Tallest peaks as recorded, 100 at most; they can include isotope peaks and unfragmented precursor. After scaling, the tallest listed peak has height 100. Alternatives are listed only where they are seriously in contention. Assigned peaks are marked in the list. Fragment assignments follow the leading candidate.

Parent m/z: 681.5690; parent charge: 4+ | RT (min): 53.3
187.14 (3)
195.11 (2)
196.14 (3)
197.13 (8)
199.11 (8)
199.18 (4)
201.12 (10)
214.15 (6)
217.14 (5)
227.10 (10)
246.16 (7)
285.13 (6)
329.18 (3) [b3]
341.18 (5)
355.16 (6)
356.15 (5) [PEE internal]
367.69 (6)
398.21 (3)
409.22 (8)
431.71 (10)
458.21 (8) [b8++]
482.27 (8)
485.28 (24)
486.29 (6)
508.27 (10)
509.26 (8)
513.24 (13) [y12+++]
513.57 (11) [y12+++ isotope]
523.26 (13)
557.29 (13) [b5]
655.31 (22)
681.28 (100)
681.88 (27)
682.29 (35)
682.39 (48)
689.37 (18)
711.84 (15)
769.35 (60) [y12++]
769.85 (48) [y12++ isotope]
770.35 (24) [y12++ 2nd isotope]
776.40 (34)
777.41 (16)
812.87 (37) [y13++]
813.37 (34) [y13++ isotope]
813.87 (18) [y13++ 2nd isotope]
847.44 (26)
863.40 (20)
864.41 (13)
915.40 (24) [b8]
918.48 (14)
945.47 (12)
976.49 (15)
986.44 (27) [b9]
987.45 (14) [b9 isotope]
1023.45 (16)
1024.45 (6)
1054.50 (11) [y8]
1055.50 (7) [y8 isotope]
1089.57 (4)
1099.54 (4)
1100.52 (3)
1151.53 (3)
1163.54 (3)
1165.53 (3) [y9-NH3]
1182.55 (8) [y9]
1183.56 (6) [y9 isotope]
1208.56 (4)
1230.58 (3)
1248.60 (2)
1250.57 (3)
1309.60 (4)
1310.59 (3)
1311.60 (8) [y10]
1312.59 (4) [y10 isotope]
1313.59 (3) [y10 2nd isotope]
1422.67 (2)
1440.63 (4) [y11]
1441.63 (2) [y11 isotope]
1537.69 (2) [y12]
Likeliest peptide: KAEDIENDALSPEEQEECKNYLR
Posterior probability: 0.90
Modifications: none | Precursor error: +2.8 ppm | Matched intensity: 38% | Bonds covered: 10 of 22 | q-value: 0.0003 | Protein: E3 SUMO-protein ligase RanBP2 (Ranbp2, Q9ERU9) | Protein positions: 690-712 | Species: Mus musculus | Precursor neutral mass: 2722.247 Da | Order taken from the database: K1-E3, D4-I5, E6-D8, E16-R23

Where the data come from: This sample is of Mus musculus origin. The digest was prepared with trypsin. Spectra from Q Exactive HF-X, fragmentation method HCD.